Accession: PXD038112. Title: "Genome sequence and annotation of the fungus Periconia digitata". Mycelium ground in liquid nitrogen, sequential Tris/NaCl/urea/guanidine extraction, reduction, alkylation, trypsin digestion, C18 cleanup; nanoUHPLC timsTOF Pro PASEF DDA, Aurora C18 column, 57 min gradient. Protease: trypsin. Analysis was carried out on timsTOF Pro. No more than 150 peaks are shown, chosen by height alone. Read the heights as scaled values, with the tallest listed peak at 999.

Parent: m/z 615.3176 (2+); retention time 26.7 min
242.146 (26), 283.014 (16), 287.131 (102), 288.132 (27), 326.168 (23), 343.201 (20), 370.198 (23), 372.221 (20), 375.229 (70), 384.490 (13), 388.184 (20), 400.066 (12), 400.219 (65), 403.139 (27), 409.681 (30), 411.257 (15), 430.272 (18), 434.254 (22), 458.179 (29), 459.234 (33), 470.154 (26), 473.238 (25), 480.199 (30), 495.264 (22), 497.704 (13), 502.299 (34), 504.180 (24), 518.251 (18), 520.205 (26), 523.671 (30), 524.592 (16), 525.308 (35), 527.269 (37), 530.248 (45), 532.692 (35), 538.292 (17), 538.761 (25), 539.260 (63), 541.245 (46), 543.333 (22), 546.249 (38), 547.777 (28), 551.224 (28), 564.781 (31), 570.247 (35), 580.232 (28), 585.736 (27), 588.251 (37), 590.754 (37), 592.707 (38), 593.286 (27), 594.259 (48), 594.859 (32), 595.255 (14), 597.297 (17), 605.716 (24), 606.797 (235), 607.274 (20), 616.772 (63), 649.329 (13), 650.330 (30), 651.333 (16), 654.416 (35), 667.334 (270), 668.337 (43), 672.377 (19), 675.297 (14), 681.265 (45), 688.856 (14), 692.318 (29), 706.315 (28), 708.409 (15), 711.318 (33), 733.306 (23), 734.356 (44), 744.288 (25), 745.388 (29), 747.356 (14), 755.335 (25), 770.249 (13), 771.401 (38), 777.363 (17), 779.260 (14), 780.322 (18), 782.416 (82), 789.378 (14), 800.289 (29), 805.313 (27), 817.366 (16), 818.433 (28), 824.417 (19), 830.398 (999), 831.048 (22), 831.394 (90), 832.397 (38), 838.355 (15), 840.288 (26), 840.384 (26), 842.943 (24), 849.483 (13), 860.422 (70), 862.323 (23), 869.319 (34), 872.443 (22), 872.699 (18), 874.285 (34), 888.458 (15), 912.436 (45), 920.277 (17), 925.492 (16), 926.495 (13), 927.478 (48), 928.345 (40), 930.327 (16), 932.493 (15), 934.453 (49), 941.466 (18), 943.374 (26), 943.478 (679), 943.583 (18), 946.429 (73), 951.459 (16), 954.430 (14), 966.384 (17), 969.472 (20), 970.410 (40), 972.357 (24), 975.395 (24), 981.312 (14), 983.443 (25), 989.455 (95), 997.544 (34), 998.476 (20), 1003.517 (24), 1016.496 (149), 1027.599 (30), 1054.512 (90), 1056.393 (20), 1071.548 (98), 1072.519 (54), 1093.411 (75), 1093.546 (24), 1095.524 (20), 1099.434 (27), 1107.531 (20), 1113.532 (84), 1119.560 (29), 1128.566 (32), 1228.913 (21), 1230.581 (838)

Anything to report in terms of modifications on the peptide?
None to report.

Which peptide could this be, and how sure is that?
TGQLYEYLSR (prob. 0.90)

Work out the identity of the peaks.
int(QL) = 242.146, b3 = 287.131, b3 M+1 = 288.132, a4 = 372.221, y3 = 375.229, b4 = 400.219, y8-H2O²⁺ = 527.269, y4 = 538.292, b5-NH3 = 546.249, y9²⁺ = 564.781, p-NH3²⁺ = 606.797, y5-H2O = 649.329, y5 = 667.334, y5 M+1 = 668.337, b6-NH3 = 675.297, b6 = 692.318, y6 = 830.398, y6 M+1 = 831.394, y6 M+2 = 832.397, b7-NH3 = 838.355, y7 = 943.478, y8-NH3 = 1054.512, y8 = 1071.548, y9 = 1128.566

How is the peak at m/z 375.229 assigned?
m/z 375.229 is assigned as y3, that is, the last 3 residues (LSR), charge 1+.